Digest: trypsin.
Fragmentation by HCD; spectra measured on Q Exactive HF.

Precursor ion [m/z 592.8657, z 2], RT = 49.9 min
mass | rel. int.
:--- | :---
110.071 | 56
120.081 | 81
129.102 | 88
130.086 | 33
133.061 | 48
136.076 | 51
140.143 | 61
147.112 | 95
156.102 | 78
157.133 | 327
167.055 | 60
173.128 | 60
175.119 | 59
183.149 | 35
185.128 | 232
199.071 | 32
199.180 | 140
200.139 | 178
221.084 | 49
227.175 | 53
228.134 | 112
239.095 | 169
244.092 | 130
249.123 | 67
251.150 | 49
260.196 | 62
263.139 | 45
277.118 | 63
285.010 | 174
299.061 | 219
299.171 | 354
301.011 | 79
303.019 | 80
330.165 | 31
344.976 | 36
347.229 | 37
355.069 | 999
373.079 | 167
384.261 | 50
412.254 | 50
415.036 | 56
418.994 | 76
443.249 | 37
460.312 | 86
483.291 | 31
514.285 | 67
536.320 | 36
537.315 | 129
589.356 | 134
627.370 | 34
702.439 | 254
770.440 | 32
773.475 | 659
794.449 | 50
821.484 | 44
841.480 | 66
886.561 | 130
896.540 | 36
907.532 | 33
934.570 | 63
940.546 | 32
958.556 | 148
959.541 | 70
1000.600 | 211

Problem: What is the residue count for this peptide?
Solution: It contains 10 residues.

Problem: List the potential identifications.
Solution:
1) ALNIAIEK[+72.0211]IK - 90%

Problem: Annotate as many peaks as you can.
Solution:
  129.10 y1-H2O+
  130.09 y1-NH3+
  147.11 y1+
  157.13 a2+
  185.13 b2+
  260.20 y2+
  299.17 b3+
  384.26 a4+
  412.25 b4+
  443.25 internal IEK[+72.0211]
  460.31 y3+
  483.29 b5+
  514.29 internal AIEK[+72.0211]
  589.36 y4+
  702.44 y5+
  773.48 y6+
  886.56 y7+
  1000.60 y8+

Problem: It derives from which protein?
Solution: Eukaryotic translation initiation factor 2 subunit 1 (LOC113211138, A0A6J1SWG5, Frankliniella occidentalis), residues 246 to 255.

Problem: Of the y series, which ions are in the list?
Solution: y1, y2, y3, y4, y5, y6, y7 and y8.

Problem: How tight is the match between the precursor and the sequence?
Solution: The calculated m/z equals 592.8661; accordingly, the error equals -0.7 ppm.